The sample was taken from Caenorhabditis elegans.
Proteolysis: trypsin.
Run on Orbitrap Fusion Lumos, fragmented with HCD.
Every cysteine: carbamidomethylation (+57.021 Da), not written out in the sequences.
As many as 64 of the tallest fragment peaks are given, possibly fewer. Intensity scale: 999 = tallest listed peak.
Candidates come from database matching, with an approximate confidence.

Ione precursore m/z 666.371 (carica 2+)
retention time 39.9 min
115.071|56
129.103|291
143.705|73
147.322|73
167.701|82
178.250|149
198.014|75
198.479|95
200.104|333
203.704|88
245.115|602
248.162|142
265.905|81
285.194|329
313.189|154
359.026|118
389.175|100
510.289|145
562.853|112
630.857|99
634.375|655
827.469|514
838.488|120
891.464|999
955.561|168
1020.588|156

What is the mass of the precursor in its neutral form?
Result 1330.727 Da; calc: (m/z − 1.00728) × 2.

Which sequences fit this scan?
{"AAGLKPTQAM[+15.9949]VTK": 0.99}

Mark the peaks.
248.162 → y2
891.464 → y8
510.289 → y9++
630.857 → y12++
200.104 → b3
313.189 → b4
838.488 → b9
129.103 → y1-H2O
827.469 → y8-CH4SO
955.561 → y9-CH4SO
1020.588 → b11-CH4SO
285.194 → a4
634.375 → parent-CH4SO++

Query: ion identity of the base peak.
The m/z 891.464 peak is y8, meaning the last 8 residues (PTQAMVTK), charge 1+.

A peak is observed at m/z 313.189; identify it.
m/z 313.189, ion b4, the first 4 residues (AAGL), charge 1+.

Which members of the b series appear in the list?
b3, b4 and b9.

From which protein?
Myosin, essential light chain (mlc-3, P53014), residues 35 to 47.